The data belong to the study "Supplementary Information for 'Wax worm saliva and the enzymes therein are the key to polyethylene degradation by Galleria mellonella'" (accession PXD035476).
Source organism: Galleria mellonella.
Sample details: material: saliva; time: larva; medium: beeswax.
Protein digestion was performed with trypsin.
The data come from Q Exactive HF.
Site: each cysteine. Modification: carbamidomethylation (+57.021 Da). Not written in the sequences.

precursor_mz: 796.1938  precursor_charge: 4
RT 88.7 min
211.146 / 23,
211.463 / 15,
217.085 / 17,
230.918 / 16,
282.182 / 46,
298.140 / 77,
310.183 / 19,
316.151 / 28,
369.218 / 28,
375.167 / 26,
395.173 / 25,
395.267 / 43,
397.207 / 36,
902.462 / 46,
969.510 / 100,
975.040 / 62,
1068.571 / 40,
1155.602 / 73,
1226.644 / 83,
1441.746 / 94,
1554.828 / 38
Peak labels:
- 969.51: y9
- 1068.57: y10
- 1155.60: y11
- 1226.64: y12
- 1441.75: y14
- 1554.83: y15
- 975.04: y19++
- 217.09: b2
- 316.15: b3
- 298.14: b3-H2O
- 397.21: b4-H2O
- 902.46: b9-H2O
- 211.15: int PL
- 282.18: int PLA
- 395.27: int PLAL
Leading candidate: ESVVLSAFSVLTPLALLSQASVGASHDELLK (90%)
Molecular formula: C143H237N35O46
Backbone bonds with an ion: 9 of 30
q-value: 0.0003
Precursor neutral mass: 3180.746 Da
Order taken from the database: E1-S2, V4-T12, P13-L16, S18-Q19, G23-K31